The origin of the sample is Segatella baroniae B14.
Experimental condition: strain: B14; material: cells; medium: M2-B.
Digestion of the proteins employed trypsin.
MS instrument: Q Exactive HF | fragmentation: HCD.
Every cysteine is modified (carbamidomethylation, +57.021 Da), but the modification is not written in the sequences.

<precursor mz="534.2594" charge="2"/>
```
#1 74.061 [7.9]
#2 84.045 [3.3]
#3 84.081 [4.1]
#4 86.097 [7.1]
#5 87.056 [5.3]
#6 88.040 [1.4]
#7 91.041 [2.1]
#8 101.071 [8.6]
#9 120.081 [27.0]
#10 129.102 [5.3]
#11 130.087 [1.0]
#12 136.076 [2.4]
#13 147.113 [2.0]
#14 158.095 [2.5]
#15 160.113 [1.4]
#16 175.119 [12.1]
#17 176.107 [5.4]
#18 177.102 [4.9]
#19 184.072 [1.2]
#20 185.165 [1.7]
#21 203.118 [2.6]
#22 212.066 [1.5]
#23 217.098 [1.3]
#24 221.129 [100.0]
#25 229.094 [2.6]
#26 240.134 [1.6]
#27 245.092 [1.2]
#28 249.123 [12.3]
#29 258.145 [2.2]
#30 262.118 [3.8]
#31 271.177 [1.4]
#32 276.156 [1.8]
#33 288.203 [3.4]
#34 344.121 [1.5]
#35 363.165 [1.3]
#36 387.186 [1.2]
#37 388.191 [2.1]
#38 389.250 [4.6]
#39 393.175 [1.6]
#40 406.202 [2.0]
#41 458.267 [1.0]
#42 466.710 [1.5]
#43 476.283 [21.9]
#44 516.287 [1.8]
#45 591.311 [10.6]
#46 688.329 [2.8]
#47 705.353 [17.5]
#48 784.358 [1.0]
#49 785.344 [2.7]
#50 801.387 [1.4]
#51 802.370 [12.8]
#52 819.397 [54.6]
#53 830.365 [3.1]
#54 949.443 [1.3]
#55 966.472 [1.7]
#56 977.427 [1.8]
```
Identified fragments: y(1) = 175.119; y(2) = 288.203; y(3) = 389.250; y(4) = 476.283; y(5) = 591.311; y(6) = 705.353; y(7) = 819.397; y(8) = 966.472; b(2) = 249.123; b(3) = 363.165; y(1)-NH3 = 158.095; y(2)-NH3 = 271.177; y(4)-H2O = 458.267; y(6)-NH3 = 688.329; y(7)-H2O = 801.387; y(7)-NH3 = 802.370; y(8)-NH3 = 949.443; a(1) = 74.061; a(2) = 221.129; internal NN = 229.094; internal FN = 262.118; internal NND = 344.121; Imm-L/I = 86.097; Imm-N = 87.056; Imm-D = 88.040; Imm-F = 120.081
Proposed peptide: TFNNDSTIR (confidence 0.99)
Calculated mass: 1066.5043 Da | Intensity explained: 81% | Bond coverage: 8 of 8 | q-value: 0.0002 | Protein match: Ppic-type ppiase domain protein (PBR_2816, D8DZV5) | Position in protein: 375-383 | Taxon: Segatella baroniae | Residues whose order the peaks leave open: none